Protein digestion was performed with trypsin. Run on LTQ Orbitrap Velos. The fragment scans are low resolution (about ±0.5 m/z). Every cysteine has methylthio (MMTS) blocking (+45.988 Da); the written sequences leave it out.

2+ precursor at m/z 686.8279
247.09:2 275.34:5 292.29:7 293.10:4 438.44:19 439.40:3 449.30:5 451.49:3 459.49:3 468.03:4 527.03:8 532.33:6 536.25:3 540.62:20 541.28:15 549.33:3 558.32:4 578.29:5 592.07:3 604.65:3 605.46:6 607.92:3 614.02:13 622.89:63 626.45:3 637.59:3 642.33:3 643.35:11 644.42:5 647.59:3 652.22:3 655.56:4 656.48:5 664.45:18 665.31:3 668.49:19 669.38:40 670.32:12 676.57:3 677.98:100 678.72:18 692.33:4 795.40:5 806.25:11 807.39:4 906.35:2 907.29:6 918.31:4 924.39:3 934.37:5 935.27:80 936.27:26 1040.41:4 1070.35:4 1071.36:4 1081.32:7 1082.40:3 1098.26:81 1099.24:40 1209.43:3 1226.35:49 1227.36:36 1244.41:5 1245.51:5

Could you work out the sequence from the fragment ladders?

A precursor at m/z 686.8279 with charge 2+ means a neutral mass of 1371.641 Da.

From a start of water plus a proton (19.018), the y ions read from the C-terminal end:
y? 438.44: +419.42 = a gap that this step does not resolve
y? 795.40: +356.96 = a gap that this step does not resolve
y? 924.39: +128.99 = E
Remainder from the last y ion to MH+: 448.26 = a gap that this step does not resolve

From a start of one proton (1.007), the b ions read from the N-terminal end:
b? 449.30: +448.29 = a gap that this step does not resolve
b? 578.29: +128.99 = E
b? 692.33: +114.04 = N
b? 806.25: +113.92 = N
b? 935.27: +129.02 = E
b? 1098.26: +162.99 = Y
b? 1226.35: +128.09 = K/Q
Step from the final b ion to the whole peptide (MH+ - H2O): 128.29 = K/Q

These singly charged ions give only part of the sequence: [448.29]ENNEY(K/Q)(K/Q).

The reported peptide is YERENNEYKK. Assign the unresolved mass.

The gap of 448.29 is YER, calculated 448.207.
Calculated mass 1371.642 Da; observed 1371.641 Da.

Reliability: near certain
Peak assignments:
ion	m/z
y_3	438.44
y_3+i	439.40
b_3	449.30
y_8^2 or b_8-H2O^2	540.62
b_4	578.29
b_9^2	614.02
parent-H2O^2	677.98
parent-NH3^2	678.72
b_5	692.33
y_6	795.40
b_6	806.25
b_6+i	807.39
y_7-H2O	906.35
b_7-NH3	918.31
y_7	924.39
b_7	935.27
b_7+i	936.27
a_8	1070.35
b_8-NH3	1081.32
b_8-NH3+i	1082.40
b_8	1098.26
b_8+i	1099.24
b_9	1226.35
b_9+i	1227.36